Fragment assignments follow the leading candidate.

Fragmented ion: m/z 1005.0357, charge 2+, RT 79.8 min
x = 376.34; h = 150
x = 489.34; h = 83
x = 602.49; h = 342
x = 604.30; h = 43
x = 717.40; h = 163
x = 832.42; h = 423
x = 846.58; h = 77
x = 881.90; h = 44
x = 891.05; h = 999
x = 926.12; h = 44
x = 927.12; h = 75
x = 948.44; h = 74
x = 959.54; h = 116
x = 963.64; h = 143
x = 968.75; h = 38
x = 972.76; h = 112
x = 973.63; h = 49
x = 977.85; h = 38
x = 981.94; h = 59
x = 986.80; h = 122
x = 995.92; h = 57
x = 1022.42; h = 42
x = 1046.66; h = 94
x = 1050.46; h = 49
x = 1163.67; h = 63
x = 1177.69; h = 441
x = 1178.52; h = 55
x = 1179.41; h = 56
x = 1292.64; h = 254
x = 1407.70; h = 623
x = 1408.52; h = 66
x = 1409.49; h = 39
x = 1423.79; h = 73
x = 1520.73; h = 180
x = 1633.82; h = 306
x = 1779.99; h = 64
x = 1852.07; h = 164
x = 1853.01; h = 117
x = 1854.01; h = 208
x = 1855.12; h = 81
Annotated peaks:
ion	m/z
y1 +K(tmt)	376.34
y2 +I	489.34
y3 +I	602.49
y5 +ED	846.58
y6 +L	959.54
y7 +S	1046.66
y8 +M	1177.69
y10 +MD	1423.79
y11^2+ +K(tmt)	891.05
y12^2+ +D	948.44
b5	832.42
b6 +M	963.64
b7 +S	1050.46
b8 +L	1163.67
b10 +ED	1407.70
b11 +I	1520.73
b12 +I	1633.82
a7	1022.42
b4 or y4	717.40
b9 or y9	1292.64
parent-18^2+	995.92
y8 isotope	1178.52
b10 isotope	1408.52
Ranked matches:
  (ac)-ADK(tmt)MDMSLEDIIK(tmt) - likely
  (ac)-ADK(tmt)MDMSLEDILK(tmt) - unlikely
These differ only by I and L, which have the same mass.

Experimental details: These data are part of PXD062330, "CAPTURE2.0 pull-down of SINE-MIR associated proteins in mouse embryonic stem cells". The analysed material came from Mus musculus. Experimental condition: strain: embryonic stem cells; material: cells; extract: CAPTURE2.0 biotin pull-down (biotinylated dCas9 with MIR-targeting sgRNAs). enzyme=trypsin. Spectra were acquired by CID fragmentation; the instrument was Orbitrap Eclipse. The fragment scans are low resolution (about ±0.5 m/z).